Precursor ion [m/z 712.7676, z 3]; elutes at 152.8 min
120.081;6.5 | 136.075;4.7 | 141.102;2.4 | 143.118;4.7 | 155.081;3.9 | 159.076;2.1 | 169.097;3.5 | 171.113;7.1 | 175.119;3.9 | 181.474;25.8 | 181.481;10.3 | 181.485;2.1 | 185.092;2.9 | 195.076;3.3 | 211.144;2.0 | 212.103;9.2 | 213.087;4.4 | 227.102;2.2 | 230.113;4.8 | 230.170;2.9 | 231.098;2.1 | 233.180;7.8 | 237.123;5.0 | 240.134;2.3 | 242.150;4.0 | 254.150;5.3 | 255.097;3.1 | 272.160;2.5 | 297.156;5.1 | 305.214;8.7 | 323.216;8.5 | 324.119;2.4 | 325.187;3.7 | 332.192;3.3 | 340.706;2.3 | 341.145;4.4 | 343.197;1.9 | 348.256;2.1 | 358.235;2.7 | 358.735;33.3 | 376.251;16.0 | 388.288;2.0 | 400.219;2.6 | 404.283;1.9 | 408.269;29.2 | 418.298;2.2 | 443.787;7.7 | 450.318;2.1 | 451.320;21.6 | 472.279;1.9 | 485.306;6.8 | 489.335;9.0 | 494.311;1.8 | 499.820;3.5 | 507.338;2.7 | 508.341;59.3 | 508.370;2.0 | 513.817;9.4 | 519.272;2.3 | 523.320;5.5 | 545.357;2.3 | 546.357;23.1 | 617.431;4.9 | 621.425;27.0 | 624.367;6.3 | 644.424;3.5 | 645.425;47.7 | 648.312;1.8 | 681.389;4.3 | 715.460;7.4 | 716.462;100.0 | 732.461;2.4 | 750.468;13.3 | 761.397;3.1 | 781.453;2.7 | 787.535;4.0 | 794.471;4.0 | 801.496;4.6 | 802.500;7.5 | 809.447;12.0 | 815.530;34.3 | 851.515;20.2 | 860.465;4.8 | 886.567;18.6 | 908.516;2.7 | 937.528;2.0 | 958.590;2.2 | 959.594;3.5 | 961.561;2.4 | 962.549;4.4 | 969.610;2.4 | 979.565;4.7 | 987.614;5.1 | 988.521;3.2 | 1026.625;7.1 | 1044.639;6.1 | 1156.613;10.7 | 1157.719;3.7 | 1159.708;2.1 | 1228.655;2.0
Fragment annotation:
451.320: y1 +K[TMTpro]
508.341: y2 +G
621.425: y3 +L
750.468: y4 +E
851.515: y5 +T
979.565: y6 +Q
376.251: b1 +[TMTpro]-A
489.335: b2 +L
546.357: b3 +G
645.425: b4 +V
716.462: b5 +A
815.530: b6 +V
886.567: b7 +A
987.614: b8 +T
1044.639: b9 +G
1157.719: b10 +L
732.461: y4-18
961.561: y6-18
962.549: y6-17
969.610: b8-18
1026.625: b9-18
348.256: a1
617.431: a4
787.535: a6
143.118: internal-LG-28
159.076: internal-TG
171.113: internal-LG
212.103: internal-QT-18
213.087: internal-TE-18
230.113: internal-QT
231.098: internal-TE
242.150: internal-LQ
254.150: internal-VAT-18
272.160: internal-VAT
325.187: internal-LQT-18
343.197: internal-LQT
400.219: internal-TGLQ
305.214: cleaved tag
Rank 1: [TMTpro]-ALGVAVATGLQTELGK[TMTpro], probability 99%
Molecular formula: C83[13C]14H168N20[15N]4O28
Theoretical neutral mass: 2135.2811 Da
Cleavages seen: 15 of 15
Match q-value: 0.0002
From protein: Sarcoplasmic/endoplasmic reticulum calcium ATPase 3 (Atp2a3, Q64518)
Position in protein: 219-234
Organism: Mus musculus
Order taken from the database: none
Apparently also in the isolation window: [TMTpro]-AFTGQVAPAQVLEALC[Carbamidomethyl]R, charge 3, m/z 712.39; its peaks: y1 175.119, y4 519.272, b2 523.320, b3 624.367, y5 648.312, b4 681.389, y6 761.397, b5 809.447, y7 860.465, b6 908.516, y8 988.521, y10 1156.613

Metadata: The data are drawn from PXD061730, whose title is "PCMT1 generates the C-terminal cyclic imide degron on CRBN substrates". Species listed for the study: Homo sapiens and Mus musculus. Sample conditions: run type: fraction series; material: hippocampus; tmt channels: wild type and Crbn knockout mice (4 each); fraction: 4. Protease for the digest: trypsin. Precursors were fragmented using HCD; instrument: Orbitrap Eclipse.